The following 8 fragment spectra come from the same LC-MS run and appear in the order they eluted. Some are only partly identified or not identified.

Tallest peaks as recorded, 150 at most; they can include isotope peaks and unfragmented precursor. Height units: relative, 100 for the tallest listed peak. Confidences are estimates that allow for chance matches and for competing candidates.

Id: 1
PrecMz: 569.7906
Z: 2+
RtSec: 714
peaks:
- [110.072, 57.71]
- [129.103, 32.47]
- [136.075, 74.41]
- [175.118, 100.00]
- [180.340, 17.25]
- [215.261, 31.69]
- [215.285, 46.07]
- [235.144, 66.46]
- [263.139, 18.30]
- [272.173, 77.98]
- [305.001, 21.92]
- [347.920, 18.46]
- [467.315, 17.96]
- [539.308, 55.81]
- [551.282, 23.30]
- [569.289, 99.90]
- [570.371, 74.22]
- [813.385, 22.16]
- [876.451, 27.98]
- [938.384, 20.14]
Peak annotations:
175.118,y1 +R
539.308,y4 +HNI
876.451,y7 +AEH
263.139,b2 +VY
235.144,a2
110.072,immonium H
136.075,immonium Y
Putative peptide: VYAEHHNIR
Certainty: 0.90
Other contenders: none close
Chemical formula: C50H75N17O14; Bonds covered: 3 of 8; Species: Mycobacterium tuberculosis

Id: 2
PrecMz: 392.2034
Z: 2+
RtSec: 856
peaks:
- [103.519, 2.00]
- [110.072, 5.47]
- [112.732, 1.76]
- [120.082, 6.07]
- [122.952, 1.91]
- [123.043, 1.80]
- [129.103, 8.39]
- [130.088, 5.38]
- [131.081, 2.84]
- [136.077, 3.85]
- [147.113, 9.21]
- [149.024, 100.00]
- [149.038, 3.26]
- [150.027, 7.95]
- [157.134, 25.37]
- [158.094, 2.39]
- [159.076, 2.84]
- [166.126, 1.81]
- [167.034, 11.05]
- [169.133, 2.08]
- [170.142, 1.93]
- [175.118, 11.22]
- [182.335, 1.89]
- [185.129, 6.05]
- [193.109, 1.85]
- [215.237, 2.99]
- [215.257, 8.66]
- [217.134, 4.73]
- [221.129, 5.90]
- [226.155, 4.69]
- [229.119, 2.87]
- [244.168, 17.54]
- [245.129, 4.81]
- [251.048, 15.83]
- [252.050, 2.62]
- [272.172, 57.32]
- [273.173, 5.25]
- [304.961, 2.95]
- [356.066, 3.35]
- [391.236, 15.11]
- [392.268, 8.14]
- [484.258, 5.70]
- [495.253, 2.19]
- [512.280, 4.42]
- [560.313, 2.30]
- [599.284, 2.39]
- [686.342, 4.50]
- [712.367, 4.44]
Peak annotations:
175.118,y1 +R
272.172,y2 +P
484.258,y4 +PD
599.284,y5 +D
712.367,y6 +I
185.129,b2 +AI
158.094,y1-NH3
157.134,a2
273.173,y2+i
Putative peptide: AIDPDPR
Certainty: 0.99
Other contenders: none close
Chemical formula: C33H54N10O12; Bonds covered: 5 of 6; Species: Mycobacterium tuberculosis

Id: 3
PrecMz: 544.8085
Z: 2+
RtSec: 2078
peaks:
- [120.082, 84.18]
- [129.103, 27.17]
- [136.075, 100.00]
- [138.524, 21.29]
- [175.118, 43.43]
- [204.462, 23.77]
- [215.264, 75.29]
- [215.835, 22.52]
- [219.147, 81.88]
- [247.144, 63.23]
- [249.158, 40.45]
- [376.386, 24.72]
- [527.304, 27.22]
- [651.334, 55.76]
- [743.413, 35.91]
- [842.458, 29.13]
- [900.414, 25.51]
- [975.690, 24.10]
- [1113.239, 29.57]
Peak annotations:
175.118,y1 +R
743.413,y7
842.458,y8 +V
247.144,b2 +VF
219.147,a2
120.082,immonium F
Putative peptide: VFVTGPDVVR
Certainty: 0.90
Other contenders: none close
Chemical formula: C50H81N13O14; Bonds covered: 3 of 9; Species: Mycobacterium tuberculosis

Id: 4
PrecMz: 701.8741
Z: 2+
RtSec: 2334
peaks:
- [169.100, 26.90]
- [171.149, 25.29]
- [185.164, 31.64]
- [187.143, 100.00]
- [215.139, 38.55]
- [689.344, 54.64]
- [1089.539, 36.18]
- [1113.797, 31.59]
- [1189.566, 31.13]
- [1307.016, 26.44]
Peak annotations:
689.344,y7
1089.539,y11
215.139,b2 +TI
187.143,a2
Putative peptide: TIVGLETPDSGSVK
Certainty: 0.60
Other contenders: none close

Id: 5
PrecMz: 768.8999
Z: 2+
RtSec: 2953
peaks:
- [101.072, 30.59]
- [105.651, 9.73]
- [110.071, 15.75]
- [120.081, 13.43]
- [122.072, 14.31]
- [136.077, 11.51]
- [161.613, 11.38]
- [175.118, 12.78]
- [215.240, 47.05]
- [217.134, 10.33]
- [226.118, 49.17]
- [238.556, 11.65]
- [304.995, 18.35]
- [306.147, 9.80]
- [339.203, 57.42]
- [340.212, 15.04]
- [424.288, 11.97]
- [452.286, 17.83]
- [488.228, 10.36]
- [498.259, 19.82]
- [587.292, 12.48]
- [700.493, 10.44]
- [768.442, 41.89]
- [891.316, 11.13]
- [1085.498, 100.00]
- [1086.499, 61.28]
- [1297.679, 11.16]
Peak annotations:
175.118,y1 +R
587.292,y6
1085.498,y11
339.203,b3 +LPQ
452.286,b4 +L
424.288,a4
101.072,immonium Q
1086.499,y11+i
Putative peptide: LPQLPGGWTPNSGGR
Certainty: 0.90
Other contenders: none close
Chemical formula: C68H105N21O20; Bonds covered: 4 of 14

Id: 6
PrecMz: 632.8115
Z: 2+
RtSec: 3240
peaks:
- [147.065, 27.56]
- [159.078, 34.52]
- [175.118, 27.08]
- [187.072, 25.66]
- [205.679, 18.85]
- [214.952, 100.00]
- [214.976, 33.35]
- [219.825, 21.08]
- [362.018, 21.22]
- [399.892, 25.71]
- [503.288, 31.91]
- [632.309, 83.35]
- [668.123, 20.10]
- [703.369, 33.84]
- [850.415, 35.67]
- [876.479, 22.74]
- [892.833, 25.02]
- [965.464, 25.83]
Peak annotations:
175.118,y1 +R
503.288,y4 +SLQ
703.369,y6 +AE
965.464,y8 +DF
187.072,b2 +GE
159.078,a2
Putative peptide: GELDFAESLQR
Certainty: 0.99
Other contenders: none close
Chemical formula: C54H85N15O20; Bonds covered: 5 of 10; Species: Mycobacterium tuberculosis

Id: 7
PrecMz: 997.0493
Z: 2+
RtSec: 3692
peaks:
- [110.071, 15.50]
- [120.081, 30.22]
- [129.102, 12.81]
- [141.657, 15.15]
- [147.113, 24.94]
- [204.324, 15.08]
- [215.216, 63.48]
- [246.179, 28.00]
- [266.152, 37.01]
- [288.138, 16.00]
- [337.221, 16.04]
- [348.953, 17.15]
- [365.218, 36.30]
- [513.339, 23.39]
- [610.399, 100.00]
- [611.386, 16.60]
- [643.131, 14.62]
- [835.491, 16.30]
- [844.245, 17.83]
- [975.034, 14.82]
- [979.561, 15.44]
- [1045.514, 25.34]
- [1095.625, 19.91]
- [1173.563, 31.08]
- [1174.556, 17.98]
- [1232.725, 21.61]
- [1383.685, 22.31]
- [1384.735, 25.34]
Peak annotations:
147.113,y1 +K
246.179,y2 +V
513.339,y5 +PAV
610.399,y6 +P
1232.725,y11
1045.514,b9
1173.563,b10 +Q
1383.685,b12 +PL
129.102,y1-H2O
835.491,y15-H2O^2
288.138,b3-H2O
266.152,int(PPA)
365.218,int(PPAV)
110.071,immonium H
120.081,immonium F
1174.556,b10+i
Putative peptide: ASFLDQVHFQPLPPAVVK
Certainty: 0.90
Other contenders: none close
Chemical formula: C95H145N23O24; Bonds covered: 7 of 17; Species: Mycobacterium tuberculosis

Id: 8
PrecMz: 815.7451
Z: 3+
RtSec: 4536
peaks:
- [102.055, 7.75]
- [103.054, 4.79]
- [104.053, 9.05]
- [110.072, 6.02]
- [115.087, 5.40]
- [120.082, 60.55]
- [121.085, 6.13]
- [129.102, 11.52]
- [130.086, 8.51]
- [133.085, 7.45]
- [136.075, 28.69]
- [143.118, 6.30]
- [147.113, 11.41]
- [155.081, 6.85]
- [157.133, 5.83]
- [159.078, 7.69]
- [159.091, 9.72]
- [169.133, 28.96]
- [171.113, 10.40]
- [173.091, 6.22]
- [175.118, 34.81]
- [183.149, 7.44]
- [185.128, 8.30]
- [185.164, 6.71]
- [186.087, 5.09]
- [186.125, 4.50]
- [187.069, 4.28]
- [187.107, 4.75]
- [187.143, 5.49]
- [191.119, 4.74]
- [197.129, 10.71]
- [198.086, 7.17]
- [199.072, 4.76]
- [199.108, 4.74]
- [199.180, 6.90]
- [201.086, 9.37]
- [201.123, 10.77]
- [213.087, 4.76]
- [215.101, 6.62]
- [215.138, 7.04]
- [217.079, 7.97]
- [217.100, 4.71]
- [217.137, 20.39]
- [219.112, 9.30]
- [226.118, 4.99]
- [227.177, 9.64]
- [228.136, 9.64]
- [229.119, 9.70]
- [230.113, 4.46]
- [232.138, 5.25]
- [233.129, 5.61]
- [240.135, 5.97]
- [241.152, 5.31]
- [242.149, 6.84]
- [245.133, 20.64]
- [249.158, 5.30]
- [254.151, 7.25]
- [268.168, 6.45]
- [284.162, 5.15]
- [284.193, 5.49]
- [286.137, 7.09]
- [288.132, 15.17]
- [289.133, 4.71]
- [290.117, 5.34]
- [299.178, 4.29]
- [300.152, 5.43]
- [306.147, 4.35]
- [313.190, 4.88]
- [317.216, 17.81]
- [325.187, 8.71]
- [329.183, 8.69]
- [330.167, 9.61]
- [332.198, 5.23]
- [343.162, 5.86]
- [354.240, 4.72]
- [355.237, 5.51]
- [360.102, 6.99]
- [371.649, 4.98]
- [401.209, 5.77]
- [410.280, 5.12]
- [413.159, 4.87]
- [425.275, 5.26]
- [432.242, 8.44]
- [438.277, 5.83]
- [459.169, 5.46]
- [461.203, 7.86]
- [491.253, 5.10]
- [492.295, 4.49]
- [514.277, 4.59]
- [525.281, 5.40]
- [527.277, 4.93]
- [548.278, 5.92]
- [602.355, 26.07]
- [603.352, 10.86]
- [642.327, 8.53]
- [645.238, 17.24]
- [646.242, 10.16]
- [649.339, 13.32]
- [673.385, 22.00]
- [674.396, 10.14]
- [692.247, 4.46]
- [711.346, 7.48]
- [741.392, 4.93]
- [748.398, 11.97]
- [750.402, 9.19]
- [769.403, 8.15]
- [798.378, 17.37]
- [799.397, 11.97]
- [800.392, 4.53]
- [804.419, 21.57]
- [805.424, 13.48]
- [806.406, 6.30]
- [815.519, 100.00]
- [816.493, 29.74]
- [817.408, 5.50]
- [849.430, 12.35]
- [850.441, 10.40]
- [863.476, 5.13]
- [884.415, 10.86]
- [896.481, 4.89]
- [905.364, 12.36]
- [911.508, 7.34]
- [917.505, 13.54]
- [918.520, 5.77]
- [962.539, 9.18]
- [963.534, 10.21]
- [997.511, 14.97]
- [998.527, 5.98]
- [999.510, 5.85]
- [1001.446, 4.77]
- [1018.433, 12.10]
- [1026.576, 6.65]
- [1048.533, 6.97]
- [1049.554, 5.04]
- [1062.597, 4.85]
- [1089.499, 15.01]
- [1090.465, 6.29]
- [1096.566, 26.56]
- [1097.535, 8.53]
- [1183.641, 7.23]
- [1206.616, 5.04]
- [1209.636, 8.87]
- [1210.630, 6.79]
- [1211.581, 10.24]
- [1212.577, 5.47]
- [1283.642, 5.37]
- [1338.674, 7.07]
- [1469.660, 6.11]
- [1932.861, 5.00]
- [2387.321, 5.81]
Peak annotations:
175.118,y1 +R
232.138,y2 +G
525.281,y5 +HGV
711.346,y7 +GE
798.378,y8 +S
1096.566,y12
1209.636,y13 +L
1338.674,y14 +E
245.133,b2 +LM
461.203,b4 +TD
217.137,a2
186.087,int(GGA)
242.149,int(GAI)
300.152,int(ELG)
330.167,int(TDI)
102.055,immonium E
104.053,immonium M
110.072,immonium H
120.082,immonium F
121.085,immonium F+i
1210.630,y13+i
Putative peptide: LMTDIFALAMELGGAISGEHGVGR
Certainty: 0.90
Other contenders: none close
Chemical formula: C106H173N29O33S2; Bonds covered: 10 of 23; Species: Mycobacterium tuberculosis
Another precursor seems to contribute: SPDSSGNPYLAFSAMLMAGLDGIK/3 at m/z 814.73, with y1 147.113, y3 317.216, y4 432.242, y7 673.385, y8 804.419, b9 905.364, y9 917.505, y12 1206.616

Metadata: Organism(s): Mycobacterium tuberculosis. Cells grown statically in Middlebrook 7H9 with OADC, bead-beating lysis, SDS/DTT, 1D SDS-PAGE, in-gel trypsin digestion (fractionated or total load), C18 cleanup; nano-LC C18 with Q Exactive HF, data-dependent top-25 HCD. Sample details: material: cells; medium: Middlebrook 7H9 with OADC; extract: whole-cell lysate, in-gel trypsin digest. Digested with trypsin.